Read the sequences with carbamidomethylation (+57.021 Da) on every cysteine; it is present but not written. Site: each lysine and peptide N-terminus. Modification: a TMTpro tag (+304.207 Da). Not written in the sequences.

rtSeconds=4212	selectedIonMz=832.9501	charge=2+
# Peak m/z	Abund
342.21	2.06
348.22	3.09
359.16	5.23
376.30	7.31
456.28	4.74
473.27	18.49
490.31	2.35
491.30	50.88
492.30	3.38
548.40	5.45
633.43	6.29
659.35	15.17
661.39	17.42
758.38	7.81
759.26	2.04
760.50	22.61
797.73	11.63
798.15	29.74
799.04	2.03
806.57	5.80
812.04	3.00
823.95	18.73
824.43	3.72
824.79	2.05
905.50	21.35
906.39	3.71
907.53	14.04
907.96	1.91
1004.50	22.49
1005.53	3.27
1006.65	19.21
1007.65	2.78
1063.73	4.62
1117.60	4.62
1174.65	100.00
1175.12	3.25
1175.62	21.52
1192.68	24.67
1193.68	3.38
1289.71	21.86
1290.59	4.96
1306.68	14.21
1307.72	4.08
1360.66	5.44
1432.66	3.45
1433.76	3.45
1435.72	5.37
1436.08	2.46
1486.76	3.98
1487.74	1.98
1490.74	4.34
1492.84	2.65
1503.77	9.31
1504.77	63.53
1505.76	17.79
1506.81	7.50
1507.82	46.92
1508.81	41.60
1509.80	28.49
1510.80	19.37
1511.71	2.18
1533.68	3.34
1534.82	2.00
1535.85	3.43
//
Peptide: ADGIVFVGENPSR (0.99)
Modified residues: only the fixed ones
Matched intensity: 56%
Cleavages seen: 11 of 12
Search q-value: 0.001
Protein match: Proteasome subunit alpha (prcA, A0A291Q4N4)
Protein positions: 36-48
Taxon: Streptomyces formicae
Cleavage: one end was not made by the enzyme
Ions assigned:
- y11, 1174.65
- b2, 491.30
- b9, 1192.68
- b5, 760.50
- y9, 1004.50
- y12, 1289.71
- y8, 905.50
- b7, 1006.65
- precursor-H2O²⁺, 823.95
- y4 or b2-H2O, 473.27
- b4, 661.39
- y6, 659.35
- b10, 1306.68
- b6, 907.53
- y7, 758.38
- b1, 376.30
- a4, 633.43
- b3, 548.40
- y3, 359.16
- y12+i, 1290.59
- y4-NH3, 456.28
- b8, 1063.73
- y10, 1117.60
- b12, 1490.74
- b10+i, 1307.72
- y8+i, 906.39
- b9+i, 1193.68
- b2+i, 492.30
- y9+i, 1005.53
- a1, 348.22
- b7+i, 1007.65
- y3-NH3, 342.21
- y7+i, 759.26

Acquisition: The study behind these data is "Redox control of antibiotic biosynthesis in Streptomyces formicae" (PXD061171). Sample: Streptomyces formicae. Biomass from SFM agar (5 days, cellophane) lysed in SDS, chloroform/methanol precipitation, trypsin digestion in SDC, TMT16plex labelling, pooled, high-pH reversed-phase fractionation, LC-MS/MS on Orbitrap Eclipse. Sample details: material: whole-cell biomass; medium: SFM agar; time: 5 days growth. Digestion was done with trypsin. Precursors were fragmented using CID; instrument: Orbitrap Eclipse. Low-resolution MS/MS; allow 0.5 m/z on fragment masses.